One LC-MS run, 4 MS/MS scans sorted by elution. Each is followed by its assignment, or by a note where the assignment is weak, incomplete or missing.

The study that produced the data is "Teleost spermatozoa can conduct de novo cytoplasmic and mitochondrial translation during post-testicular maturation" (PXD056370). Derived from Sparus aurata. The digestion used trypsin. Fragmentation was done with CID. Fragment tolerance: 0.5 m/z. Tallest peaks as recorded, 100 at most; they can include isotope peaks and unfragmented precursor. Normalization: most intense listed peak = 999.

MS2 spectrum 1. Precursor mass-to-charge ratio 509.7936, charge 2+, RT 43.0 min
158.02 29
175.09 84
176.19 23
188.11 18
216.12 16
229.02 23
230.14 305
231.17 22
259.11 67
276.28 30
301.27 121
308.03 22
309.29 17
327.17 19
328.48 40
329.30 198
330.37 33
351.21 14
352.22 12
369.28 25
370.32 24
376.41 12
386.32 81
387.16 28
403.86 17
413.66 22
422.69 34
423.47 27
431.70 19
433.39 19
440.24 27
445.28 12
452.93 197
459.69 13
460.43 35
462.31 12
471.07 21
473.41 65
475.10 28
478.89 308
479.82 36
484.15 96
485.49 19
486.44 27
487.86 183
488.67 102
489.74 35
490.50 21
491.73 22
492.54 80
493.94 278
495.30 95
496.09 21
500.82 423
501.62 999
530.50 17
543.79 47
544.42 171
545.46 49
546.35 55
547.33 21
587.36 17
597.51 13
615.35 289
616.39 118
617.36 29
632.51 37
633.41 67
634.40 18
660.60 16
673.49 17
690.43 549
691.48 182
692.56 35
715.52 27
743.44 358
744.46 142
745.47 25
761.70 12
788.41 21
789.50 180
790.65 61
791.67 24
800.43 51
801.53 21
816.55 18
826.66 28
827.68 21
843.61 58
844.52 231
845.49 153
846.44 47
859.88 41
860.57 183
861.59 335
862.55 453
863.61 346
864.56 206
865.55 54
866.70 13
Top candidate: (tmt)-VGSAAQTR [0.95]
Share of listed intensity explained: 35% | Cleavages seen: 6 of 7 | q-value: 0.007 | Stretches of unproven order: A5-Q6
Identified fragments: y1 +R 175.09 | y2 +T 276.28 | y5 +AAQ 546.35 | y6 +S 633.41 | y7 +G 690.43 | b1 +(tmt)-V 329.30 | b2 +G 386.32 | b3 +S 473.41 | b4 +A 544.42 | b6 +AQ 743.44 | b7 +T 844.52 | a1 301.27 | a6 715.52 | b5 or y6-H2O 615.35 | precursor-H2O++ 500.82 | b4 M+1 545.46 | y5 M+1 547.33 | y6 M+1 634.40 | y7 M+1 691.48 | b6 M+1 744.46 | b7 M+1 845.49

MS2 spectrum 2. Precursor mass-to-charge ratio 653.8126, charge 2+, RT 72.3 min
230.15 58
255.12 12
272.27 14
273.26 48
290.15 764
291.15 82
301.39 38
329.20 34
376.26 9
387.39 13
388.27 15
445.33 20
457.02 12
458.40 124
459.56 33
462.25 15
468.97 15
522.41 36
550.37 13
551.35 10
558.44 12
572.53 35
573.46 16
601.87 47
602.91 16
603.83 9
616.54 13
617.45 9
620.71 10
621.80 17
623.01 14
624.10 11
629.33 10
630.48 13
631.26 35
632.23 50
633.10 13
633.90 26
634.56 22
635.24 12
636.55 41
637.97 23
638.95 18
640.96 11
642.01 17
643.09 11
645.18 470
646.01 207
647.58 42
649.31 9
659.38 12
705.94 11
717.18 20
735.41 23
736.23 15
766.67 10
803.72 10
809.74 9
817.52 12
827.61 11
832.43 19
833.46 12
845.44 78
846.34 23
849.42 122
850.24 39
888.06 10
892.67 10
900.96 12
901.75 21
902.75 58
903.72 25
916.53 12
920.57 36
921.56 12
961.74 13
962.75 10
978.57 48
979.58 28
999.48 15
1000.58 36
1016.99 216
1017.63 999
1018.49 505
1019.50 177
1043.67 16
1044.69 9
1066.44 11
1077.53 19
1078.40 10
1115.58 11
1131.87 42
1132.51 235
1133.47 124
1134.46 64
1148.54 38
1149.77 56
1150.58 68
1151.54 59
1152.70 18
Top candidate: (tmt)-VENSWGDDR [0.98]
Share of listed intensity explained: 63% | Cleavages seen: 6 of 8 | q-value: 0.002 | Protein: Bleomycin hydrolase (BLMH, A0A671WIL6) | Taxon: Sparus aurata | Stretches of unproven order: S4-W5, G6-D7
Identified fragments: y2 +DR 290.15 | y6 735.41 | y7 +N 849.42 | y8 +E 978.57 | b1 +(tmt)-V 329.20 | b2 +E 458.40 | b3 +N 572.53 | b5 +SW 845.44 | b7 +GD 1017.63 | b8 +D 1132.51 | y2-NH3 273.26 | b7-NH3 1000.58 | a1 301.39 | precursor-H2O++ 645.18 | b2 M+1 459.56 | b3 M+1 573.46 | b5 M+1 846.34 | y7 M+1 850.24 | y8 M+1 979.58 | b7 M+1 1018.49 | b8 M+1 1133.47

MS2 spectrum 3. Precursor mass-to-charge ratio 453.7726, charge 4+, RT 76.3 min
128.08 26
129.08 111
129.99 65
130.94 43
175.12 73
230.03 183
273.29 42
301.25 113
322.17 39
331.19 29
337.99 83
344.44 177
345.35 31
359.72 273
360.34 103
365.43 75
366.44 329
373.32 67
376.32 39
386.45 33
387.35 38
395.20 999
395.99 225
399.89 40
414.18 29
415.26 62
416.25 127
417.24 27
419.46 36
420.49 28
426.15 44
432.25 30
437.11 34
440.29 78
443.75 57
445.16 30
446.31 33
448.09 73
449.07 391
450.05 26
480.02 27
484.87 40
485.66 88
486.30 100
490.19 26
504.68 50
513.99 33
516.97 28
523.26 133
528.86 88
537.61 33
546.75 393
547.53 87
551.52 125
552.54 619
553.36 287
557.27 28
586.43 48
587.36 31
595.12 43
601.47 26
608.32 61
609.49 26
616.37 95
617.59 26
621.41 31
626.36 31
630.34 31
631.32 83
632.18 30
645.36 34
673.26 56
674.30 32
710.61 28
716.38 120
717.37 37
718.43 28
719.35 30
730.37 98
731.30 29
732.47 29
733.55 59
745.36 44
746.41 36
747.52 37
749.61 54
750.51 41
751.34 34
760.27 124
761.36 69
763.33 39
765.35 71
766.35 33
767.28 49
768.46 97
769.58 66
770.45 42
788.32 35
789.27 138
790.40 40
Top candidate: no peptide assigned

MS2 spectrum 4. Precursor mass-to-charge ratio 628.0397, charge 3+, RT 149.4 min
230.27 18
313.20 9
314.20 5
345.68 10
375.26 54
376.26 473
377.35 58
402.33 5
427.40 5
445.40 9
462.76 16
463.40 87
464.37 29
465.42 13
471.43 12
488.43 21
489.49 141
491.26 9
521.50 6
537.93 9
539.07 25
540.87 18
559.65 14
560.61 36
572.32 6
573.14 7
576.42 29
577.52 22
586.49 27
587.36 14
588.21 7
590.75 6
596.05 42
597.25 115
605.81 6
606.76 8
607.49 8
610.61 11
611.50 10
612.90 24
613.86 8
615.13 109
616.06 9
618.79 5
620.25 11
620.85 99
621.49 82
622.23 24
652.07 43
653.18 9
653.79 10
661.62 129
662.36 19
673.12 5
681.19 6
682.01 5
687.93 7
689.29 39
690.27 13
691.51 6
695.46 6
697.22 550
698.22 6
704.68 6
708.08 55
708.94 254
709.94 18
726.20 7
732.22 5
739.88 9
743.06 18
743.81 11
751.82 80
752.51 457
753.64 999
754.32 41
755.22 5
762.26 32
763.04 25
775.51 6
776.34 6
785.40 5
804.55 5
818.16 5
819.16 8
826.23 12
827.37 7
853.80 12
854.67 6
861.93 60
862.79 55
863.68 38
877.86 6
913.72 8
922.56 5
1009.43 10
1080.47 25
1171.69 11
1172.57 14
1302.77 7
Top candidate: (tmt)-M(ox)LLSGYAVELAIK(tmt) [0.30]; alternatively something else [0.70]
Identified fragments: y1 +K(tmt) 376.26 | y2 +I 489.49 | y3 +A 560.61 | y9++ 597.25 | y11++ +LS 697.22 | y12++ +L 753.64 | precursor-H2O+++ 622.23